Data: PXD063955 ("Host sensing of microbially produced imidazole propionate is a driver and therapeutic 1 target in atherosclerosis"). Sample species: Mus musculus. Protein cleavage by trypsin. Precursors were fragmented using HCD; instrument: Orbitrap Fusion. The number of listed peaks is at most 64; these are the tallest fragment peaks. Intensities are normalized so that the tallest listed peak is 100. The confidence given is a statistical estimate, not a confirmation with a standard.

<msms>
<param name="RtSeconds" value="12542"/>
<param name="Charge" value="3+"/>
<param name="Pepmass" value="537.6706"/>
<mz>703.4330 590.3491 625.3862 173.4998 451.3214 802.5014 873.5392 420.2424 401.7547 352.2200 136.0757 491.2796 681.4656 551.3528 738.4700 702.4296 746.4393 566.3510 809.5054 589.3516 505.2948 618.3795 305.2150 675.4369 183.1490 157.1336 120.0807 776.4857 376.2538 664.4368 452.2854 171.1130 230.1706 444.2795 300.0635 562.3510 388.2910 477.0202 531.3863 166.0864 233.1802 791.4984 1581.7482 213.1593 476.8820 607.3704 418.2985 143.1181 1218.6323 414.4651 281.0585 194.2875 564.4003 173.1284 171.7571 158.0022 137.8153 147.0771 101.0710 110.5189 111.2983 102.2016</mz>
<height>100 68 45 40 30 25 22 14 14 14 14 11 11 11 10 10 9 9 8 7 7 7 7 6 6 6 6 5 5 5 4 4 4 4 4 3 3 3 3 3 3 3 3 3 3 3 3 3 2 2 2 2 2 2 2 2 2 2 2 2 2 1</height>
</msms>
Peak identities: 451.3214 (y1 +K(tmtpro)); 625.3862 (y3 +SS); 738.4700 (y4 +L); 809.5054 (y5 +A); 420.2424 (b1 +(tmtpro)-N(deam)); 491.2796 (b2 +A); 590.3491 (b3 +V); 703.4330 (b4 +I); 802.5014 (b5 +V); 873.5392 (b6 +A); 607.3704 (y3-H2O); 791.4984 (y5-H2O); 562.3510 (a3); 675.4369 (a4); 143.1181 (internal AV-CO); 171.1130 (internal AV); 213.1593 (internal VI); 305.2150 (cleaved tag)
Interpretation: (tmtpro)-N(deam)AVIVALSSK(tmtpro) [99%]
Modified residues: a TMTpro tag on the N-terminus, deamidation on N1 and a TMTpro tag on K10
Molecular formula: C60[13C]14H129N13[15N]4O21
Calculated monoisotopic mass: 1609.9900 Da
Precursor error: -0.0 ppm
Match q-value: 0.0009
Order taken from the database: none